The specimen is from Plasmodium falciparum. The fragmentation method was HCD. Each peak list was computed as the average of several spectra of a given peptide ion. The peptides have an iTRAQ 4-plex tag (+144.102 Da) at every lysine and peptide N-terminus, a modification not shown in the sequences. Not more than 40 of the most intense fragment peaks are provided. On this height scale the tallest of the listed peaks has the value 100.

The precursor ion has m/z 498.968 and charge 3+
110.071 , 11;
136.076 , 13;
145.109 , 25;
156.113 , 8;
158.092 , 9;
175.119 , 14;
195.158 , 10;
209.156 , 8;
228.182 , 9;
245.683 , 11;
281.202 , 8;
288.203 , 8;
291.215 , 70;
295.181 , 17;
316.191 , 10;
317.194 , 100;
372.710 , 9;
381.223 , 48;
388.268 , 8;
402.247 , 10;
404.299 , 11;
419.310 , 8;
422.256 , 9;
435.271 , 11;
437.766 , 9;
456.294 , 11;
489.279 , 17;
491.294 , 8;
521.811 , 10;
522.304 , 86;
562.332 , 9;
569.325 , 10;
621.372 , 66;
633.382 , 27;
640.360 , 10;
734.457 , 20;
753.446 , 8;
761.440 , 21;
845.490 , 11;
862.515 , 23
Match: KTDQLVSFLR, probability 99%
Elemental formula: C62[13C]6H115N17[15N]2O18 | Share of listed intensity explained: 66% | Bond coverage: 9 of 9
Labelled peaks:
110.071 , 11 = ?;
136.076 , 13 = ?;
145.109 , 25 = cleaved tag;
156.113 , 8 = ?;
158.092 , 9 = y1-NH3;
175.119 , 14 = y1;
195.158 , 10 = ?;
209.156 , 8 = b1++;
228.182 , 9 = ?;
245.683 , 11 = ?;
281.202 , 8 = ?;
288.203 , 8 = y2;
291.215 , 70 = ?;
295.181 , 17 = ?;
316.191 , 10 = ?;
317.194 , 100 = b3++;
372.710 , 9 = b4-NH3++;
381.223 , 48 = b4++;
388.268 , 8 = ?;
402.247 , 10 = ?;
404.299 , 11 = ?;
419.310 , 8 = ?;
422.256 , 9 = ?;
435.271 , 11 = y3;
437.766 , 9 = b5++;
456.294 , 11 = ?;
489.279 , 17 = y8++;
491.294 , 8 = ?;
521.811 , 10 = b7-H2O++;
522.304 , 86 = y4;
562.332 , 9 = ?;
569.325 , 10 = ?;
621.372 , 66 = y5;
633.382 , 27 = b3;
640.360 , 10 = ?;
734.457 , 20 = y6;
753.446 , 8 = ?;
761.440 , 21 = b4;
845.490 , 11 = y7-NH3;
862.515 , 23 = y7